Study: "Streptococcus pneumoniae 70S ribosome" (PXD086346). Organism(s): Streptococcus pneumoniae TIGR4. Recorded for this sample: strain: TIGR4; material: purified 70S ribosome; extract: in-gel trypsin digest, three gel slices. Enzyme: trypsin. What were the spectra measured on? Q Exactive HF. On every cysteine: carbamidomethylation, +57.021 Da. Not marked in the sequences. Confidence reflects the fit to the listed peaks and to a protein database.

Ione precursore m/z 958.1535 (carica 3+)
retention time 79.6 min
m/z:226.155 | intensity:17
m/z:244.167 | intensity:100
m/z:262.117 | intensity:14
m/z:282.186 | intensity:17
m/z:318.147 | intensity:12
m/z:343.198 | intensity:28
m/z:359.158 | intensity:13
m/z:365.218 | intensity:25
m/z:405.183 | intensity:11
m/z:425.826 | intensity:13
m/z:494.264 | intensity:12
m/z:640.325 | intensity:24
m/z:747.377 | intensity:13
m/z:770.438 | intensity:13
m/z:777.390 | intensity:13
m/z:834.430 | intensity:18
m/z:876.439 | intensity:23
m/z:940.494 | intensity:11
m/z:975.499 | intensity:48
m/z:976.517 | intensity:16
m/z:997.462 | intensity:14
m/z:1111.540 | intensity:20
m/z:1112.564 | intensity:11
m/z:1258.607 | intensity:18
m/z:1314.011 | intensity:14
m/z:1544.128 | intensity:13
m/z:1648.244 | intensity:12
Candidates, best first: {"EKYLNEVVPALTEQFNYSSVM[+15.9949]AVPK": "90%"}
Modifications: oxidation on M21; Formula: C130H202N30O41S; Theoretical neutral mass: 2871.4364 Da; Source protein: Large ribosomal subunit protein uL5 (rplE, Q97SV1); Protein positions: 7-31; Taxon: Streptococcus pneumoniae; Order not fixed by the main ion series: E1-E6, P9-Q14, N16-Y17, S18-V23, P24-K25
Assigned peaks:
y2-H2O: 226.155
y2: 244.167
internal-FN: 262.117
internal-VM[+15.9949]A: 318.147
internal-PALTEQ: 640.325
y8-CH4SO: 770.438
b6: 777.390
y8: 834.430
b7: 876.439
b8: 975.499
y10: 1111.540
y11: 1258.607